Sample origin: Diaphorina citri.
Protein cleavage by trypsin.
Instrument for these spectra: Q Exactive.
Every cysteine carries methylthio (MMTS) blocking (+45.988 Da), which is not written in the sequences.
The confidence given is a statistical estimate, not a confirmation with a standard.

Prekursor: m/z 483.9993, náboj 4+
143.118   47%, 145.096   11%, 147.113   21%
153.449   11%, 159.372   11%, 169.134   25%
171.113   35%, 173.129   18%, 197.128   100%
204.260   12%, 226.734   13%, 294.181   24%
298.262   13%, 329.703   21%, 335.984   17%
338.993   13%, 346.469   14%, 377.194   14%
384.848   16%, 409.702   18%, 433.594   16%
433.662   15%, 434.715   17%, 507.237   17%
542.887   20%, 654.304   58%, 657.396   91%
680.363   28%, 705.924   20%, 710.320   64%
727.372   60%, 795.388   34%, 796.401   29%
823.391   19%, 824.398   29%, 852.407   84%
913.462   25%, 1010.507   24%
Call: VAPSHGGAFVPWGGLEHSK (prob. 0.90)
Formula: C89H129N25O24; Share of listed intensity explained: 22%; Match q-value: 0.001; Precursor neutral mass: 1931.968 Da; Residues the ladder does not order: V1-A2, P3-F9, G13-S18
Explained peaks: y1 = 147.113, y7 = 727.372, y8 = 913.462, y9 = 1010.507, b2 = 171.113, b9 = 824.398, a2 = 143.118